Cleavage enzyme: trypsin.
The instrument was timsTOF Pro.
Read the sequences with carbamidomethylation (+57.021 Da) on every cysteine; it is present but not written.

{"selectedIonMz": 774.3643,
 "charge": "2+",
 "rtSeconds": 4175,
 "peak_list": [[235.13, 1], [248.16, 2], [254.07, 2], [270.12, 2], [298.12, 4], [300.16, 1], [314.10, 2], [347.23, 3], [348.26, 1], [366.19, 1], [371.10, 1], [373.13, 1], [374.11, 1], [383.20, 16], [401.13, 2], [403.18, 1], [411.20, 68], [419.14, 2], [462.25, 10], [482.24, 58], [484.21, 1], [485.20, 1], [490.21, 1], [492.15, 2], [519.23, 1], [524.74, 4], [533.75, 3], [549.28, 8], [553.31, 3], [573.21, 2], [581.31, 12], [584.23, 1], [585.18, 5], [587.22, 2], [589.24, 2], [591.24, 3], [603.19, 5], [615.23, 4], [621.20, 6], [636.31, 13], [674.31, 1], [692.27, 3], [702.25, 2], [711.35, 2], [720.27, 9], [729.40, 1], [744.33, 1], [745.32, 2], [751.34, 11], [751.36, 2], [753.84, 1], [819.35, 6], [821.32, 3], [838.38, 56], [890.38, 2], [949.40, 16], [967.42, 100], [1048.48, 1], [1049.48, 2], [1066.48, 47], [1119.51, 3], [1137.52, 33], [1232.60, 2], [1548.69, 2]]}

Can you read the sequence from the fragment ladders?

The precursor ion at m/z 774.3643 carries charge 2+, so its neutral mass is 1546.714 Da.

From a start of water plus a proton (19.018), the y ions read from the C-terminal end:
y2 248.16: +229.14 = a mass that would fit K + T
y3 347.23: +99.07 = V
y4 462.25: +115.02 = D
y5 549.28: +87.03 = S
y6 636.31: +87.03 = S
y7 751.34: +115.03 = D
y8 838.38: +87.04 = S
y9 967.42: +129.04 = E
y10 1066.48: +99.06 = V
y11 1137.52: +71.04 = A
From the final y ion to the full peptide (MH+): 410.20 = an unresolved gap

b ladder as read from the N-terminus, with a proton (1.007) as the base:
b? 298.12: +297.11 = an unresolved gap
b? 411.20: +113.08 = L/I
b? 482.24: +71.04 = A
b? 581.31: +99.07 = V

What the steps support is <297.11>LAVESDSSDV<229.14>; they leave the rest open. Leu and Ile weigh the same, so both are written L.

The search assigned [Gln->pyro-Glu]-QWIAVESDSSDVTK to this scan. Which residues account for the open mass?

- [Gln->pyro-Glu]-QW: calculated 297.111, observed 297.11
- TK: calculated 229.143, observed 229.14
Whole peptide: calculated 1546.715 Da, measured 1546.714.

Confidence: very strong, 99%
Peak identities: y2 at 248.16, b2 at 298.12, int(AVE) at 300.16, y3 at 347.23, a3 at 383.20, int(SDVT) at 403.18, b3 at 411.20, y4 at 462.25, b4 at 482.24, y9(2+) at 484.21, y10-18(2+) at 524.74, y10(2+) at 533.75, y5 at 549.28, a5 at 553.31, b5 at 581.31, y6 at 636.31, y7 at 751.34, y8 at 838.38, y9-18 at 949.40, y9 at 967.42, y10-18 at 1048.48, y10-18 iso1 at 1049.48, y10 at 1066.48, y11-18 at 1119.51, y11 at 1137.52, y12-18 at 1232.60